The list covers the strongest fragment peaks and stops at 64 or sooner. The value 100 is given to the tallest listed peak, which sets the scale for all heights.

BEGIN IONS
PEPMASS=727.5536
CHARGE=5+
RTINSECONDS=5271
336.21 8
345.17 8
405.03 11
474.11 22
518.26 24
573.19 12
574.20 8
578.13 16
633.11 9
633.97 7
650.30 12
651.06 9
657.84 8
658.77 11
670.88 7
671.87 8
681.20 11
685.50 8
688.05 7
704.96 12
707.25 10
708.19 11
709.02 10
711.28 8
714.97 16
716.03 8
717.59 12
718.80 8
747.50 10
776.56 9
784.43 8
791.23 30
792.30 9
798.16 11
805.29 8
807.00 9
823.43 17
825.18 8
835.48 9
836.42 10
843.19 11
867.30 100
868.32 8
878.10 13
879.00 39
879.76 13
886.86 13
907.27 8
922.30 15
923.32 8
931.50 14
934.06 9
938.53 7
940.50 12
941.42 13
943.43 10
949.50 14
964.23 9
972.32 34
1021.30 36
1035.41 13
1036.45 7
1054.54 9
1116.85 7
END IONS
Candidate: KIEFEQFLPMMQAISNNKDQGGYEDFVEGLR - confident, 99%
Mods: none
Formula: C161H245N41O51S2
Calculated mass: 3632.7280 Da
Error: +1.0 ppm
Bond coverage: 8 of 30
Measured neutral mass: 3632.732 Da
Labelled peaks:
345.17 → y3+
474.11 → y4+
518.26 → b4+ or b8++
573.19 → y5+
791.23 → y21+++
807.00 → y14++
867.30 → y23+++
922.30 → b7+
923.32 → b7+ isotope
964.23 → y17++ or y8+
972.32 → b25+++
1021.30 → y18++ or b26+++
1035.41 → b8+
1036.45 → b8+ isotope

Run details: Proteolysis: trypsin. Fragmentation by CID. Expect fragment mass errors of up to 0.5 m/z.